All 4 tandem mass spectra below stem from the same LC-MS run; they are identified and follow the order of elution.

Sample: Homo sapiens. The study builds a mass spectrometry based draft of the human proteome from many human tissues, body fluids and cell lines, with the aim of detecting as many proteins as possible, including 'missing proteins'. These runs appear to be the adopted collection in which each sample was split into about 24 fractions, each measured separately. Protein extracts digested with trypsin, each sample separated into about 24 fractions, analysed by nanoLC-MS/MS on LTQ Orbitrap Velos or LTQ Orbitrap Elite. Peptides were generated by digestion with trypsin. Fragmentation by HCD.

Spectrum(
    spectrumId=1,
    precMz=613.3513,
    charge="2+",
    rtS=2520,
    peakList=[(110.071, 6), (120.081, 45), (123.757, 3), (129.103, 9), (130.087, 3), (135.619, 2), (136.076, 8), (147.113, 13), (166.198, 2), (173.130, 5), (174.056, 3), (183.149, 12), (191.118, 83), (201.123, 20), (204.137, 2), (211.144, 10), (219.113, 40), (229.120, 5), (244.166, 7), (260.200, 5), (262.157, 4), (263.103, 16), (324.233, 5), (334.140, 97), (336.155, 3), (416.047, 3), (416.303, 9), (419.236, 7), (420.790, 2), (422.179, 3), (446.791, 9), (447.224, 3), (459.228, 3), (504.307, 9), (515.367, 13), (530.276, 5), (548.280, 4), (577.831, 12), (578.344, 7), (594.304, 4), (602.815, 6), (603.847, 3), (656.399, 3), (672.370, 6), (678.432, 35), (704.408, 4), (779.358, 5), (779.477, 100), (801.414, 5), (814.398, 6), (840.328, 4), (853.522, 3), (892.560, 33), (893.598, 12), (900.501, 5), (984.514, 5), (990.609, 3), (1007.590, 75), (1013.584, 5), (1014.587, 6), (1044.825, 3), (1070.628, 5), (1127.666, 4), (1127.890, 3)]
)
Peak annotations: 147.113: y1 | 260.200: y2 | 416.303: y3 | 515.367: y4 | 678.432: y5 | 779.477: y6 | 892.560: y7 | 446.791: y7 2+ | 1007.590: y8 | 504.307: y8 2+ | 577.831: y9 2+ | 219.113: b2 | 334.140: b3 | 447.224: b4 | 548.280: b5 | 129.103: y1-H2O | 130.087: y1-NH3 | 191.118: a2 | 201.123: internal-DI-CO | 229.120: internal-DI | 263.103: internal-FD | 120.081: imm F | 136.076: imm Y
Assignment: AFDITYVRLK
Chance of being right: 99%

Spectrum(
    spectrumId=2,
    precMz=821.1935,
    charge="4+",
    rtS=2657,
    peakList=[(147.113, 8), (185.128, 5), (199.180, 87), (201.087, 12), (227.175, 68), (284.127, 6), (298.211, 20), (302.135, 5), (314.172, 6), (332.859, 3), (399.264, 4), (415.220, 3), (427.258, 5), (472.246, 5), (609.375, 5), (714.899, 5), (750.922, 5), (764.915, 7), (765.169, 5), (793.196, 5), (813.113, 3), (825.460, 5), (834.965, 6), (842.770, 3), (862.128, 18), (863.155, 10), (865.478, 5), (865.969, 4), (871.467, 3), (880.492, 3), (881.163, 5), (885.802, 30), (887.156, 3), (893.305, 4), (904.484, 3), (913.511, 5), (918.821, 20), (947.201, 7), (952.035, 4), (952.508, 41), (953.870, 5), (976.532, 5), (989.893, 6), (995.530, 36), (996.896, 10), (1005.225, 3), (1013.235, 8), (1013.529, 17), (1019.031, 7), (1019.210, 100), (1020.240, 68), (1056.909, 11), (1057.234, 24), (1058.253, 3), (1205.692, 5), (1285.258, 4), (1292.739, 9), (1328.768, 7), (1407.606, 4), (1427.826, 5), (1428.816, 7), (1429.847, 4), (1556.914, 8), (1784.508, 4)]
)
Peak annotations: 147.113: y1 | 834.965: y14 2+ | 862.128: y23 3+ | 885.802: y24 3+ | 918.821: y25 3+ | 952.508: y26 3+ | 995.530: y27 3+ | 1019.210: y28 3+ | 1056.909: y29 3+ | 227.175: b2 | 298.211: b3 | 427.258: b4 | 913.511: y8-H2O | 199.180: a2 | 399.264: a4 | 185.128: internal-LA | 201.087: internal-AE | 302.135: internal-AET | 314.172: internal-LAE | 415.220: internal-LAET | 1057.234: y29 3+ M+1
Assignment: LLAETVAPAVRGSNPHLQTFTFTRVELGEK
Chance of being right: 90%

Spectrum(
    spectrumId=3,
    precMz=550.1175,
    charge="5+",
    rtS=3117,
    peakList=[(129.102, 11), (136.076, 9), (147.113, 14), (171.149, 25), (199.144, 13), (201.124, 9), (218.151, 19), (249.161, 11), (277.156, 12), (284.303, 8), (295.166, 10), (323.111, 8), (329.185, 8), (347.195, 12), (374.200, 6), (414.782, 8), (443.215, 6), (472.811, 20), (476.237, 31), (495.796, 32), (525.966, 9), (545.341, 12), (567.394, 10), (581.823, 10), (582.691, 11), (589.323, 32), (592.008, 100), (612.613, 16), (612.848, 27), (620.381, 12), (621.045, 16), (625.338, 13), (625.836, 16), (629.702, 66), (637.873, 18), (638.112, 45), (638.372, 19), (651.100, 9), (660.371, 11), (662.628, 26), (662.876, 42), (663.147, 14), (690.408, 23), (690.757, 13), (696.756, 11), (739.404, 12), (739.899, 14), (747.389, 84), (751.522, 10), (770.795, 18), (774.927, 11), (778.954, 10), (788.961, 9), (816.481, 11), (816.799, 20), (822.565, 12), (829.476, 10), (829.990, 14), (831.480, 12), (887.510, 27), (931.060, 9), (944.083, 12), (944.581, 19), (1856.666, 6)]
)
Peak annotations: 147.113: y1 | 218.151: y2 | 347.195: y3 | 476.237: y4 | 589.323: y5 | 295.166: y5 2+ | 747.389: y7 | 374.200: y7 2+ | 829.476: y15 2+ | 199.144: b2 | 495.796: b10 2+ | 887.510: b17 2+ | 592.008: b17 3+ | 629.702: b18 3+ | 129.102: y1-H2O | 201.124: y2-NH3 | 329.185: y3-H2O | 171.149: a2 | 443.215: internal-ALEE
Assignment: VVTHGGRVLAVTAIRENLISALEEAK
Chance of being right: 90%

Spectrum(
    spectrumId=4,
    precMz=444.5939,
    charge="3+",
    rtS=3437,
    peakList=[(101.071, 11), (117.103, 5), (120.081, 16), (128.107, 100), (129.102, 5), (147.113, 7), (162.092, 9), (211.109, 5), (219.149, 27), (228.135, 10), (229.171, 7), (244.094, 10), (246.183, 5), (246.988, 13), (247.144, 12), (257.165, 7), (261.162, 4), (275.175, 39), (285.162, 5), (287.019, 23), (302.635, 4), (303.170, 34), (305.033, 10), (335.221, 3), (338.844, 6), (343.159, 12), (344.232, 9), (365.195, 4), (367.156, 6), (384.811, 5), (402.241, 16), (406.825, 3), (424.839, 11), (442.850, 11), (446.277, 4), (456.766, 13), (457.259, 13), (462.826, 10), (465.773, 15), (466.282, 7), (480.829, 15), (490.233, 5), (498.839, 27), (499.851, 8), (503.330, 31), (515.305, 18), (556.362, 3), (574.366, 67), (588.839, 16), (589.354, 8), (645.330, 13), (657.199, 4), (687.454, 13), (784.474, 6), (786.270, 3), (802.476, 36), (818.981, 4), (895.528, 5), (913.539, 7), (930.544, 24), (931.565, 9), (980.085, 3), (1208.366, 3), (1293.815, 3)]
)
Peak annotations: 147.113: y1 | 246.183: y2 | 503.330: y4 | 574.366: y5 | 687.454: y6 | 344.232: y6 2+ | 802.476: y7 | 930.544: y8 | 465.773: y8 2+ | 515.305: y9 2+ | 588.839: y10 2+ | 303.170: b2 | 402.241: b3 | 645.330: b5 | 129.102: y1-H2O | 556.362: y5-H2O | 335.221: y6-H2O 2+ | 784.474: y7-H2O | 456.766: y8-H2O 2+ | 457.259: y8-NH3 2+ | 285.162: b2-H2O | 128.107: a1 | 275.175: a2 | 219.149: internal-FV-CO | 228.135: internal-VQ | 244.094: internal-QD | 247.144: internal-FV | 343.159: internal-VQD | 490.233: internal-FVQD | 101.071: imm Q | 120.081: imm F
Assignment: [Acetyl]-LFVQDLATRVK
Chance of being right: 99%